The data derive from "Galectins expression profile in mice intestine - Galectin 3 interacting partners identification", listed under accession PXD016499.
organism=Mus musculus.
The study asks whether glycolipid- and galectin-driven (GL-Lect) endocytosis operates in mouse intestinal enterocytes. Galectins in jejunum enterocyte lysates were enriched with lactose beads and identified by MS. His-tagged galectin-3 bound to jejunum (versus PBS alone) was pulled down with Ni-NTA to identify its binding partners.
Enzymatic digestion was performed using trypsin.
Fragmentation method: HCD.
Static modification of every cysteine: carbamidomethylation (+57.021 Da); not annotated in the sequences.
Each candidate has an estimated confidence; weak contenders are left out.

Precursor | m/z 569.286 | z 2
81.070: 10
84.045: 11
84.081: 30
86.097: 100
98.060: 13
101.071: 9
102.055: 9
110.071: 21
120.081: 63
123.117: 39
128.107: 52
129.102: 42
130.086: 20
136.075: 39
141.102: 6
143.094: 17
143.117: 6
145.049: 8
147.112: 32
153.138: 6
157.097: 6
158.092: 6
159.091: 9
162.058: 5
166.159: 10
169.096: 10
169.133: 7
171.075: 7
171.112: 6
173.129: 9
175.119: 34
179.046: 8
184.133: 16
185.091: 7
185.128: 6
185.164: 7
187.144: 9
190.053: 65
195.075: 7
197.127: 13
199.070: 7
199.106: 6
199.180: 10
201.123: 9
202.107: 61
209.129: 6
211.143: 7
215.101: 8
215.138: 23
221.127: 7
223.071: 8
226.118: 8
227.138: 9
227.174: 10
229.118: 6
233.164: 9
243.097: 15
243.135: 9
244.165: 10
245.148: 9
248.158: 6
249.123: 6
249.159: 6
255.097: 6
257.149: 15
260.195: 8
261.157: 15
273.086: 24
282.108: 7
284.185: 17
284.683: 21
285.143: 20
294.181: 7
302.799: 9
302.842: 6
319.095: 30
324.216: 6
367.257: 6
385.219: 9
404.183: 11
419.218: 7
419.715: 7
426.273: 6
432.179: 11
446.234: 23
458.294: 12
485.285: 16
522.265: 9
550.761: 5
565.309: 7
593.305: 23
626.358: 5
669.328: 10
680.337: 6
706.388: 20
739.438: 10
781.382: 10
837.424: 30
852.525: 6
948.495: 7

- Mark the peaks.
  147.112: y1 +K
261.157: y2 +N
446.234: y4 +GQ
593.305: y5 +F
706.388: y6 +I
190.053: b1 +(ac)-M(ox)
319.095: b2 +E
432.179: b3 +I
129.102: y1-H2O
130.086: y1-NH3
255.097: b2-CH4SO
162.058: a1
404.183: a3
84.045: imm. E-H2O
84.081: imm. K-NH3
86.097: imm. L/I
101.071: imm. Q
102.055: imm. E
120.081: imm. F

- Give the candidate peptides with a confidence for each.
  1) (ac)-M(ox)EIIFGQNK, 0.99

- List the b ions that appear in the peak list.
  b1, b2 and b3.

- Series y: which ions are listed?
  y1, y2, y4, y5 and y6.

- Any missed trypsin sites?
  Zero.